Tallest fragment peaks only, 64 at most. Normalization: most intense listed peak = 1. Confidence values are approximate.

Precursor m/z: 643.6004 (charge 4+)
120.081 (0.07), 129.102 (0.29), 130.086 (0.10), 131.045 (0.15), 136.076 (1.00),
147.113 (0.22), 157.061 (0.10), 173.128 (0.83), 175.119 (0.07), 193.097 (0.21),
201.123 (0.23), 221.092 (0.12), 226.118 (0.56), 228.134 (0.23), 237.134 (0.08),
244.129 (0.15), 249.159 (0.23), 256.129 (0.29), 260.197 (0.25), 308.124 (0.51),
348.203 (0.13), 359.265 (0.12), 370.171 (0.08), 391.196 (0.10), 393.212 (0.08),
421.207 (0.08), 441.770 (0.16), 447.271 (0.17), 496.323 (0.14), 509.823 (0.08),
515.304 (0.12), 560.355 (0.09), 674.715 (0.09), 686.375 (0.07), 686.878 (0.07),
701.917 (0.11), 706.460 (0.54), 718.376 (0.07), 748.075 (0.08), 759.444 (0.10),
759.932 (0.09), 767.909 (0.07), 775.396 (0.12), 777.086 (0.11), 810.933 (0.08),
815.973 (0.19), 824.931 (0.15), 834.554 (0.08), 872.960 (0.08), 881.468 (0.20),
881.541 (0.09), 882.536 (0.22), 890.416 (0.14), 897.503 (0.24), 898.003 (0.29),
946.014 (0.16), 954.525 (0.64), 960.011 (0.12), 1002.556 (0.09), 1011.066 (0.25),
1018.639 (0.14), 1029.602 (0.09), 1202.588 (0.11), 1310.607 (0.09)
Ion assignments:
147.113	y1
260.197	y2
359.265	y3
496.323	y4
706.460	y6
834.554	y7
1018.639	y9
509.823	y9²⁺
701.917	y12²⁺
815.973	y14²⁺
897.503	y15²⁺
954.525	y16²⁺
1011.066	y17²⁺
131.045	b1
244.129	b2
129.102	y1-H2O
130.086	y1-NH3
946.014	y16-NH3²⁺
1002.556	y17-NH3²⁺
226.118	b2-H2O
370.171	b4-H2O
173.128	internal LS-CO
193.097	internal GY-CO
201.123	internal LS
221.092	internal GY
228.134	internal IN
237.134	internal HV
308.124	internal SGY
348.203	internal PLH
391.196	internal YIN
421.207	internal LSGY
447.271	internal PLHV
560.355	internal PLHVI
136.076	imm(Y)
898.003	y15²⁺ 13C
Best match: [+43.0058]-SLSGYINYLDRNNPSKPLHVIK
Match probability: 99%
Not ruled out: none close
Molecular formula: C115H183N33O34 | Calculated mass: 2570.3605 Da | Precursor error: +4.7 ppm | Backbone bonds with an ion: 14 of 21 | Source protein: WD repeat-containing protein 1 (WDR1, O75083) | Order not shown by the fragments: S3-Y5, L9-D10, R11-N13, P14-S15, P17-L18

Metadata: organism=Homo sapiens. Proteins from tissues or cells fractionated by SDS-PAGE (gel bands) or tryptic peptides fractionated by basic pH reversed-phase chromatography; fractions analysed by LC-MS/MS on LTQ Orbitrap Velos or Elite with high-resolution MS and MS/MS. Sample details: clinical group: histologically normal; time: adult; material: natural killer cells; extract: basic reversed-phase peptide fractionation; method: basic reversed-phase fractionation, LTQ Orbitrap Elite; fraction: 25. Fragmentation was carried out by HCD.